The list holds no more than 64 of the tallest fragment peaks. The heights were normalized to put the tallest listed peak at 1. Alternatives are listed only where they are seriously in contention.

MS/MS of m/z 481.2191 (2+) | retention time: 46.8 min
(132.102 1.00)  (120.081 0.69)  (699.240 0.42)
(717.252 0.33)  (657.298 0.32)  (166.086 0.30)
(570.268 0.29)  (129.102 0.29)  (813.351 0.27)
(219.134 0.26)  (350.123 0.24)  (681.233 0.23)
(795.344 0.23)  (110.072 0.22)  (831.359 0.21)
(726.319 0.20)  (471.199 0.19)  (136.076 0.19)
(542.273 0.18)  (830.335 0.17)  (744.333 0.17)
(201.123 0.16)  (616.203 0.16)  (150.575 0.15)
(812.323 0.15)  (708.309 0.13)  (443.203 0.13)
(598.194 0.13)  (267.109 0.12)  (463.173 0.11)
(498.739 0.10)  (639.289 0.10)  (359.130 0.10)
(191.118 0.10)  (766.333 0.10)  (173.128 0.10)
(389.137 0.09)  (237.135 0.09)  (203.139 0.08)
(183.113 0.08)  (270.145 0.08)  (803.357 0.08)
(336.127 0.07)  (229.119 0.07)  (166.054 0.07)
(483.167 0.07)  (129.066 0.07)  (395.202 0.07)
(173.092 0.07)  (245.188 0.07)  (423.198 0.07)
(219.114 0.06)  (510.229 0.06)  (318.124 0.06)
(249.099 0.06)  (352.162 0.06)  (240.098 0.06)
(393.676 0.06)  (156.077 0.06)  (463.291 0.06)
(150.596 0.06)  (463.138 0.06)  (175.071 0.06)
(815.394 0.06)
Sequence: EHSM(ox)DTLL
Assignment confidence: 0.98
Mods: oxidation on M4; Formula: C39H64N10O16S; Calculated monoisotopic mass: 960.4222 Da; Error: +1.5 ppm; Bond coverage: 4 of 7; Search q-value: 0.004
Ion assignments:
110.072  H immonium
132.102  y1
245.188  y2
249.099  b2-H2O
267.109  b2
336.127  b3-H2O
350.123  b6-H2O^2
359.130  b6^2
483.167  b4-H2O
598.194  b5-H2O
616.203  b5
699.240  b6-H2O
717.252  b6
766.333  b7-CH4SO
812.323  b7-H2O
830.335  b7

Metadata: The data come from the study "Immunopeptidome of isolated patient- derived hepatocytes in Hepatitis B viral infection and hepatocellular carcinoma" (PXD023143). The sample analysed here came from Homo sapiens. Experimental condition: extract: HLA-I bound peptides (immunoprecipitation). No enzymatic digestion preceded the measurement of these peptides. Fragmentation by HCD; spectra measured on Orbitrap Fusion Lumos.